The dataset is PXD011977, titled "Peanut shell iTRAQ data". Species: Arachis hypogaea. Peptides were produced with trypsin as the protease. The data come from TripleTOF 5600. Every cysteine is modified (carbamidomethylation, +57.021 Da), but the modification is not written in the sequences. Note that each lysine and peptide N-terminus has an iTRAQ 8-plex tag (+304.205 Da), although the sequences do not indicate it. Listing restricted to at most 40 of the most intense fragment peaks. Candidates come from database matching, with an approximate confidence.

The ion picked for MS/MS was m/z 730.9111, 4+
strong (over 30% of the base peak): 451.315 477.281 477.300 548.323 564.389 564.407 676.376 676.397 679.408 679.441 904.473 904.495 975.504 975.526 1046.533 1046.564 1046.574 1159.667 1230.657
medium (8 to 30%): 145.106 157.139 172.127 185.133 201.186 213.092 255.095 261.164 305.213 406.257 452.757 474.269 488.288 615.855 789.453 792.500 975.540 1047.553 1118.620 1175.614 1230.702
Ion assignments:
y1 +K: 451.315
y2 +L: 564.407
y3 +D: 679.441
y4 +L: 792.500
y7 +PDN: 1118.620
b1 +T: 406.257
b2 +A: 477.300
b4 +AQ: 676.397
b6 +LD: 904.495
b7 +A: 975.540
b8 +A: 1046.574
b9 +L: 1159.667
b10 +A: 1230.702
tag ion: 305.213
Best match: TAAQLDAALAFLAAIGPDNLDLK (prob. 0.99)
Formula: C118[13C]14H218N32[15N]2O39 | Calculated mass: 2919.6531 Da | Mass error: -12.9 ppm | Explained intensity: 40% | Backbone bonds with an ion: 13 of 22 | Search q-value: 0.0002 | Organism: Arachis hypogaea